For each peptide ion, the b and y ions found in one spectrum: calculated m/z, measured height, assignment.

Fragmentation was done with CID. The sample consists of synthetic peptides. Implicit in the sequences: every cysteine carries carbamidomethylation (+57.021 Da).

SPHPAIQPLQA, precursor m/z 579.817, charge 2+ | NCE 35
218.114 70 y2
322.151 20 b3
414.722 30 b8²⁺
419.204 10 b4
428.250 340 y4
471.264 100 b9²⁺
490.241 10 b5
535.293 999 b10²⁺
536.301 20 y10²⁺
556.309 120 y5
603.325 130 b6
731.383 450 b7
837.483 20 y8
941.520 230 b9

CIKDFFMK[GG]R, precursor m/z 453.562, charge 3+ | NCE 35
175.119 90 y1
201.612 30 b3²⁺
209.132 20 y2²⁺
274.122 50 b2
274.652 200 y3²⁺
332.660 50 b5²⁺
348.187 160 y4²⁺
402.217 70 b3
406.194 160 b6²⁺
417.257 729 y2
421.721 460 y5²⁺
471.714 60 b7²⁺
479.234 40 y6²⁺
517.244 270 b4
543.282 190 y7²⁺
548.297 999 y3
592.783 110 b8²⁺
599.824 40 y8²⁺
664.312 240 b5
695.366 70 y4
811.381 230 b6
942.421 10 b7

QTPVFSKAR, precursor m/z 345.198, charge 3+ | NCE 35
304.679 399 y5²⁺
402.740 999 y7²⁺

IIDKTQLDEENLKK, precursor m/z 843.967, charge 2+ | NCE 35
275.208 50 y2
342.202 80 b3
388.292 40 y3
438.227 20 y7²⁺
470.297 160 b4
502.335 140 y4
558.798 10 y9²⁺
571.345 210 b5
593.304 20 b10²⁺
609.322 70 y10²⁺
631.377 180 y5
650.325 40 b11²⁺
673.370 789 y11²⁺
699.404 190 b6
706.867 130 b12²⁺
730.883 849 y12²⁺
760.420 769 y6
770.914 150 b13²⁺
787.425 220 y13²⁺
812.488 340 b7
875.447 529 y7
927.515 569 b8
988.531 519 y8
1056.557 140 b9
1116.589 430 y9
1185.600 150 b10
1217.637 999 y10
1299.643 130 b11
1345.732 50 y11
1412.727 380 b12
1460.759 200 y12
1540.822 120 b13

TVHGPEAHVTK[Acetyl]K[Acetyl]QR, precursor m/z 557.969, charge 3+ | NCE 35
338.182 166 b3
395.204 67 b4
415.201 200 b8²⁺
422.256 67 y6²⁺
464.735 166 b9²⁺
473.283 67 y3
515.259 33 b10²⁺
526.304 533 y8²⁺
621.299 133 b6
639.352 300 y10²⁺
643.389 67 y4
667.862 999 y11²⁺
736.392 766 y12²⁺
744.436 233 y5
829.395 33 b8
843.505 100 y6

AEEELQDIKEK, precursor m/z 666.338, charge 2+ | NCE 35
201.087 120 b2
276.155 170 y2
330.130 180 b3
404.250 370 y3
437.256 60 y7²⁺
459.172 250 b4
501.777 110 y8²⁺
517.334 739 y4
528.764 20 b9²⁺
566.298 999 y9²⁺
572.256 240 b5
630.820 220 y10²⁺
632.361 669 y5
700.315 100 b6
760.420 809 y6
815.342 370 b7
873.504 839 y7
928.426 270 b8
1002.547 430 y8
1056.521 20 b9
1131.589 370 y9
1185.563 280 b10

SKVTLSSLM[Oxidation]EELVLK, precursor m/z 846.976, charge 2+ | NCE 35
260.197 70 y2
315.203 139 b3
359.265 70 y3
416.250 93 b4
472.349 93 y4
482.263 46 b9²⁺
495.781 23 y8²⁺
529.334 279 b5
539.297 46 y9²⁺
582.813 46 y10²⁺
601.392 209 y5
611.305 46 b11²⁺
616.366 209 b6
639.355 46 y11²⁺
667.847 93 b12²⁺
689.879 23 y12²⁺
703.398 163 b7
717.381 163 b13²⁺
730.435 163 y6
739.413 139 y13²⁺
773.923 116 b14²⁺
803.460 209 y14²⁺
816.483 372 b8
877.470 209 y7
963.518 163 b9
990.554 163 y8
1077.586 604 y9
1092.561 70 b10
1164.618 999 y10
1221.603 116 b11
1277.702 256 y11
1334.687 116 b12
1378.750 511 y12
1433.756 349 b13
1477.818 232 y13
1546.840 163 b14

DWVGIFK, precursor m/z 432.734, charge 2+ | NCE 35
147.113 10 y1
294.181 80 y2
302.114 529 b2
375.221 30 y6²⁺
401.182 150 b3
407.265 20 y3
458.203 20 b4
464.287 420 y4
563.355 999 y5
571.287 40 b5
718.356 20 b6

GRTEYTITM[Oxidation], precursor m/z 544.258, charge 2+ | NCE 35
166.053 110 y1
214.130 20 b2
267.101 629 y2
380.185 130 y3
411.211 20 b7²⁺
444.220 120 b4
461.735 70 b8²⁺
481.233 170 y4
515.747 120 y8²⁺
607.283 180 b5
644.296 50 y5
708.331 170 b6
821.415 999 b7
874.386 10 y7
922.463 430 b8

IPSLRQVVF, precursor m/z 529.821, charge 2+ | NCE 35
166.086 70 y1
211.144 30 b2
265.155 110 y2
298.176 20 b3
397.748 200 b7²⁺
424.753 20 y7²⁺
447.282 619 b8²⁺
473.279 999 y8²⁺
567.361 20 b5
648.383 40 y5
695.420 20 b6
761.467 20 y6
794.488 260 b7
848.499 170 y7
893.557 190 b8
945.552 90 y8

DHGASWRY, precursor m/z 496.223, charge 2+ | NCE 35
182.081 34 y1
253.093 685 b2
310.115 112 b3
338.182 34 y2
381.152 90 b4
405.686 213 b7²⁺
438.709 517 y7²⁺
468.184 157 b5
524.262 56 y3
611.294 202 y4
682.331 168 y5
739.352 999 y6
810.364 22 b7

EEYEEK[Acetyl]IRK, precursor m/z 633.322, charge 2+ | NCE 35
259.092 100 b2
293.705 30 y4²⁺
303.214 150 y2
358.227 80 y5²⁺
416.298 160 y3
422.156 130 b3
422.748 20 y6²⁺
482.219 10 b7²⁺
504.280 999 y7²⁺
551.198 80 b4
560.269 100 b8²⁺
568.801 210 y8²⁺
586.404 290 y4
680.241 30 b5
715.446 390 y5
844.489 300 y6
850.346 60 b6
963.431 30 b7
1007.552 270 y7
1119.532 230 b8
1136.595 20 y8

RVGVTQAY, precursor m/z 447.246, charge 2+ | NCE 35
182.081 132 y1
253.118 38 y2
313.198 170 b3
321.190 75 b6²⁺
356.709 151 b7²⁺
381.177 19 y3
412.267 57 b4
513.314 38 b5
581.293 999 y5
641.373 38 b6
712.410 38 b7